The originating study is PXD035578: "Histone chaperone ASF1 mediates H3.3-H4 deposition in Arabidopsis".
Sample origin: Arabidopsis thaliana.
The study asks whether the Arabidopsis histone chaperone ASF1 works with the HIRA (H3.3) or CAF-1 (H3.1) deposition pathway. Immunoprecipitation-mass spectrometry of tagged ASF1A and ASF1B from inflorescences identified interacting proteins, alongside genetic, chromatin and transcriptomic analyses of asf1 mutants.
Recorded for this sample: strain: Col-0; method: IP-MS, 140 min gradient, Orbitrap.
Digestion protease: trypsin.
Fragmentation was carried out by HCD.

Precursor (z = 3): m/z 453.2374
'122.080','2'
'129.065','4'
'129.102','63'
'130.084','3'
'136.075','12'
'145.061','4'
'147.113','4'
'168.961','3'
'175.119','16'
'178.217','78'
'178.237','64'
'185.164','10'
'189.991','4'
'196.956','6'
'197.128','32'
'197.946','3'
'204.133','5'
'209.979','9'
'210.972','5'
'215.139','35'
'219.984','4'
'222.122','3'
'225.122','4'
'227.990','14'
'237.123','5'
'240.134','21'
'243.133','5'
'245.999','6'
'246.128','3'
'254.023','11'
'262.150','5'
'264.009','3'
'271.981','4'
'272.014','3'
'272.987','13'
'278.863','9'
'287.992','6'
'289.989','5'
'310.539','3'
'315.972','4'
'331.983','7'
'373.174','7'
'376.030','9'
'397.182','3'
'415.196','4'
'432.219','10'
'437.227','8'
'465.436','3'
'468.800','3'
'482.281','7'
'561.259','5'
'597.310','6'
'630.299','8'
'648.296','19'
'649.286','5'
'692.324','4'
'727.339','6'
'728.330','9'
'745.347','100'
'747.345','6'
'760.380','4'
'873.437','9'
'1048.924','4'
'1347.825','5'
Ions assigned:
175.119	y1
432.219	y3
561.259	y4
648.296	y5
745.347	y6
373.174	y6++
873.437	y7
437.227	y7++
243.133	b2
415.196	y3-NH3
727.339	y6-H2O
728.330	y6-NH3
225.122	b2-H2O
215.139	a2
Best hit: ELLEKPSEQER (99%)
Mods: none
Calculated mass: 1356.6885 Da
Error: +1.4 ppm
Cleavages seen: 7 of 10
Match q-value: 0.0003
Order not fixed by the main ion series: E1-L2, L3-E4, Q9-E10